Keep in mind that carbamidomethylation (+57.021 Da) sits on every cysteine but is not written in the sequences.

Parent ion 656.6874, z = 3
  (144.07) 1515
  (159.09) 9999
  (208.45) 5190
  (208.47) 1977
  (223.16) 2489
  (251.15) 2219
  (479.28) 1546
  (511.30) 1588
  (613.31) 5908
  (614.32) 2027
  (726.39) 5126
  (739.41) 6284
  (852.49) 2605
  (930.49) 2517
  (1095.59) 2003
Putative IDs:
1) HIYAQLFGWIVEHINK, probability 99%
Modifications: none
Mass error: -0.7 ppm
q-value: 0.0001
Protein match: Unconventional myosin-Vb (MYO5B, Q9ULV0)
Protein positions: 407-422
Species: Homo sapiens
Fragment matches:
* 511.30 = y4+
* 739.41 = y6+
* 852.49 = y7+
* 1095.59 = y9+
* 251.15 = b2+
* 613.31 = b5+
* 726.39 = b6+
* 930.49 = b8+
* 223.16 = a2+
* 159.09 = immonium W

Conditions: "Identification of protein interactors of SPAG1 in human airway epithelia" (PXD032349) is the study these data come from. Origin (species): Homo sapiens. Digestion of the proteins employed trypsin. Instrument and fragmentation method: Q Exactive HF, HCD.